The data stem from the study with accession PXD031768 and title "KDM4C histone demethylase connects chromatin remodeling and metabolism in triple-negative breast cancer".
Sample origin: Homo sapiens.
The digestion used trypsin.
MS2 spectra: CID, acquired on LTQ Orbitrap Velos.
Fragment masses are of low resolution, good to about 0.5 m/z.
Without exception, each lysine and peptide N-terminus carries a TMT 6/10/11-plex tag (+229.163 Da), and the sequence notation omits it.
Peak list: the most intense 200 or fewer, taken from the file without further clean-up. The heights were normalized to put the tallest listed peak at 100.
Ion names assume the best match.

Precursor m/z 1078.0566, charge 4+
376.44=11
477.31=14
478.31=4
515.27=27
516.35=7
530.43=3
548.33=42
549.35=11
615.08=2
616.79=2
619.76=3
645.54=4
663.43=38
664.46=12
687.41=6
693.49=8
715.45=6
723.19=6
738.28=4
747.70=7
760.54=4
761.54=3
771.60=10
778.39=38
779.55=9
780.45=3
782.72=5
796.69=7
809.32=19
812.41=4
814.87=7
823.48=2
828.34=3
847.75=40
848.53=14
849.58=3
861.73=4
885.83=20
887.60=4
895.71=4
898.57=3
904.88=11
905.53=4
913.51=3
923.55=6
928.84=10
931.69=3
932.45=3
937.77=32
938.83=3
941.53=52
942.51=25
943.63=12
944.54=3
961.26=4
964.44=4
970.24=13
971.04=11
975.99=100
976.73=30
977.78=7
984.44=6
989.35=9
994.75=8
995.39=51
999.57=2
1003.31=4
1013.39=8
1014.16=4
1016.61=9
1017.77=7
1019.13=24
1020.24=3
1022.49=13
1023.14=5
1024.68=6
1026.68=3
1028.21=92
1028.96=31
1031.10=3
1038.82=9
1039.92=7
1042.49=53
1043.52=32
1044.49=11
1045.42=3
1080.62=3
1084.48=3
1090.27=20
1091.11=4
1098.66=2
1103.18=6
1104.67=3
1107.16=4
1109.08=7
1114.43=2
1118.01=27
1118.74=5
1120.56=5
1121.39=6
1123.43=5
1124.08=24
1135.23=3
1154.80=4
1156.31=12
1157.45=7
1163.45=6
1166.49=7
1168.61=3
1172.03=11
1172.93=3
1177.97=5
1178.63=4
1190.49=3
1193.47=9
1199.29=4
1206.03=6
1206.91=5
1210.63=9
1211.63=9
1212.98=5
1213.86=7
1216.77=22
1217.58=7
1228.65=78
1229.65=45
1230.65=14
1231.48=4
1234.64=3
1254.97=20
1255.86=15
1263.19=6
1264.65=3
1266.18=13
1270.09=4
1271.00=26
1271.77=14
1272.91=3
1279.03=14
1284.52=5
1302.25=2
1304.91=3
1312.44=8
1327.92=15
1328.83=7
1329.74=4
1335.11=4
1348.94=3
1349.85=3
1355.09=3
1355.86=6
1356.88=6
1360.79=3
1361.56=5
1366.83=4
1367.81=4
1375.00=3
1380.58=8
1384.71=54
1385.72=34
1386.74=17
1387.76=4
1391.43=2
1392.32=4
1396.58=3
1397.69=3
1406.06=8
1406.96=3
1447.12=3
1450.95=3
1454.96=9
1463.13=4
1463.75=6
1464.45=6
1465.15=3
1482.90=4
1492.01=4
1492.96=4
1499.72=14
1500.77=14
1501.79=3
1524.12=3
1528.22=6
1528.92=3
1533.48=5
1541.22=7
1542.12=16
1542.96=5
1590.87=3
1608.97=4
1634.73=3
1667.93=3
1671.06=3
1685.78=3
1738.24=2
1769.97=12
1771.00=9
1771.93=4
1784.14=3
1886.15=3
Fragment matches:
y2	477.31
y3	548.33
y4	663.43
y5	778.39
y6	941.53
y7	1042.49
y8	1228.65
y10	1384.71
y11	1499.72
y14	1769.97
b3	515.27
b5	715.45
b8	1016.61
b15(2+)	1156.31
b16(3+)	809.32
b17(2+)	1271.00
b17(3+)	847.75
b18(2+)	1327.92
b20(2+)	1406.06
b20(3+)	937.77
b21(3+)	975.99
b23(3+)	1028.21
b28(3+)	1254.97
y8-H2O	1210.63
b18(3+) or y14(2+)	885.83
y19-H2O(2+) or b26-H2O(3+)	1172.03
y2 13C	478.31
b3 13C	516.35
y3 13C	549.35
y4 13C	664.46
y5 13C	779.55
y6 13C	942.51
b8 13C	1017.77
y7 13C	1043.52
y8 13C	1229.65
y10 13C	1385.72
y11 13C	1500.77
y14 13C	1771.00
Peptide: AVDAETAEKAFKQYANDNGVDGVWTYDDATK
ID confidence: 99%
Also possible: none found
Modifications: only the fixed ones
Monoisotopic mass: 4308.1998 Da
Precursor mass error: -0.6 ppm
Cleavages seen: 16 of 30
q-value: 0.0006
Organism: Streptococcus sp.
Observed mass: 4308.197 Da
Order taken from the database: A1-D3, A4-E5, T6-E8, K9-A15, G19-V20, G22-V23, T30-K31